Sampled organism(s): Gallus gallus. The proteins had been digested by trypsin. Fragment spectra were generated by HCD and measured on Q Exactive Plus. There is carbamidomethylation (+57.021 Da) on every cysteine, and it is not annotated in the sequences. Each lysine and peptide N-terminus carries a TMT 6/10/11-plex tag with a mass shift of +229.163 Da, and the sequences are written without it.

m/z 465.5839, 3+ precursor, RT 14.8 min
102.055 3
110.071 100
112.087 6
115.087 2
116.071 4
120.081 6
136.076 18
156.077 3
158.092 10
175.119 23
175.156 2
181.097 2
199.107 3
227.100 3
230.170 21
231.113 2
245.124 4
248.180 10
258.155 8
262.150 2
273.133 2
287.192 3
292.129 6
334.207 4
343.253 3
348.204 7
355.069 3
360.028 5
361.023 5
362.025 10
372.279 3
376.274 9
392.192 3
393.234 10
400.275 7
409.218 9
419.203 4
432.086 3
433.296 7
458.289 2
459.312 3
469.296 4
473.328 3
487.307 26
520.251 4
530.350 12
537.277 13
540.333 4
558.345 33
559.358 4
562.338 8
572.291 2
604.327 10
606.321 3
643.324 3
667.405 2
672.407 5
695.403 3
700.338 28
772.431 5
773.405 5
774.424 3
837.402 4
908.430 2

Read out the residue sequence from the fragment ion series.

A precursor at m/z 465.5839 with charge 3+ means a neutral mass of 1393.730 Da.

Reading from the C-terminal end, the y series starts at water plus a proton (19.018):
y1 175.119: +156.101 = R
y2 262.150: +87.031 = S
y3 409.218: +147.068 = F
y4 537.277: +128.059 = Q
y5 700.338: +163.061 = Y
y6 837.402: +137.064 = H
y7 908.430: +71.028 = A
The whole peptide (MH+) lies 486.31 above the last y ion, matching possibly R + T, after taking off the terminal +229.16 (order not shown)

b ions in order from the N-terminus, measured from a proton (1.007):
b1 287.192: +286.185 = G with the terminal +229.16
b2 400.275: +113.083 = L/I
b3 487.307: +87.032 = S
b4 558.345: +71.038 = A
b5 695.403: +137.058 = H

Match: GLSAHYQFSR, calculated mass 1393.731 Da. Note that the steps do not separate L from I.

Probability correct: 0.99
Fragment assignments: 110.071 (imm H) | 112.087 (imm R-NH3) | 120.081 (imm F) | 136.076 (imm Y) | 158.092 (y_1-NH3) | 175.119 (y_1) | 230.170 (intact tag) | 245.124 (y_2-NH3) | 262.150 (y_2) | 287.192 (b_1) | 292.129 (YQ internal) | 348.204 (b_5^2) | 372.279 (a_2) | 392.192 (y_3-NH3) | 400.275 (b_2) | 409.218 (y_3) | 419.203 (y_6^2) | 459.312 (a_3) | 469.296 (b_3-H2O) | 487.307 (b_3) | 520.251 (y_4-NH3) | 530.350 (a_4) | 537.277 (y_4) | 540.333 (b_4-H2O) | 558.345 (b_4) | 667.405 (a_5) | 695.403 (b_5) | 700.338 (y_5) | 837.402 (y_6) | 908.430 (y_7)